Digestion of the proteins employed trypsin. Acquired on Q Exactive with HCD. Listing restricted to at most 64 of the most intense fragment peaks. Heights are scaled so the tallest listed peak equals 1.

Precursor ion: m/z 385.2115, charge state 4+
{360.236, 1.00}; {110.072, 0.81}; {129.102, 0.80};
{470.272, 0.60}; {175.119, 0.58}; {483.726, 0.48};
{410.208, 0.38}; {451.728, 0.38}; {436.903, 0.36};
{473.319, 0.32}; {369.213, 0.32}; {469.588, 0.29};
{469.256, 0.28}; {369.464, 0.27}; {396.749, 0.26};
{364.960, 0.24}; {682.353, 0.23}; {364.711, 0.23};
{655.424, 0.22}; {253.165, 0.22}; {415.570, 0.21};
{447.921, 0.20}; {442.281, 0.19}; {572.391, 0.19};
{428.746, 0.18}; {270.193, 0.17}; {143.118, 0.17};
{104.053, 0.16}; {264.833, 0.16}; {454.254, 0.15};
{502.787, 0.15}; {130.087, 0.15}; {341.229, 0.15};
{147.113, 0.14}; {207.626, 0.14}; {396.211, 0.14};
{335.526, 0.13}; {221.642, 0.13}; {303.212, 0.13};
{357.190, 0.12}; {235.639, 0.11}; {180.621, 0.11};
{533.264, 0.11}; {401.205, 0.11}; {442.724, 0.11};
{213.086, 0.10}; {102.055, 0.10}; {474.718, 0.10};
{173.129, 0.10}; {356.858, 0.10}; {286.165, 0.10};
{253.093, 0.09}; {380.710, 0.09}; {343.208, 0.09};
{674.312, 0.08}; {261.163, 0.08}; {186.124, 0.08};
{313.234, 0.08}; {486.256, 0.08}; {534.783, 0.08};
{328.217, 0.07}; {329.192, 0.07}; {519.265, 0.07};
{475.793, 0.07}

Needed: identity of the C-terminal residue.
Arginine (R).

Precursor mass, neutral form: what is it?
1536.817 Da, which is the difference m/z − 1.00728 multiplied by 4.

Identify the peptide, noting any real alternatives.
1) LRAEPDHM(ox)VLGKR	99%

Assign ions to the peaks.
102.055  E immonium
104.053  M immonium
110.072  H immonium
175.119  y1
180.621  y3^2+
186.124  internal GK
213.086  internal PD
235.639  b4^2+
253.093  internal DH
253.165  b2-NH3
270.193  b2
286.165  y7^3+
303.212  y2
313.234  a3
341.229  b3
343.208  y3-NH3
356.858  y9^3+
357.190  internal RAE
360.236  y3
369.213  prec-CH4SO^4+
369.464  prec-CH4SO^4+ M+1
380.710  prec-H2O^4+
401.205  b7-H2O^2+
410.208  b7^2+
428.746  y7^2+
470.272  b4
473.319  y4
474.718  b8-H2O^2+
483.726  b8^2+
486.256  y8^2+
502.787  y9-CH4SO^2+
533.264  b9^2+
534.783  y9^2+
572.391  y5
655.424  y6-CH4SO
682.353  b6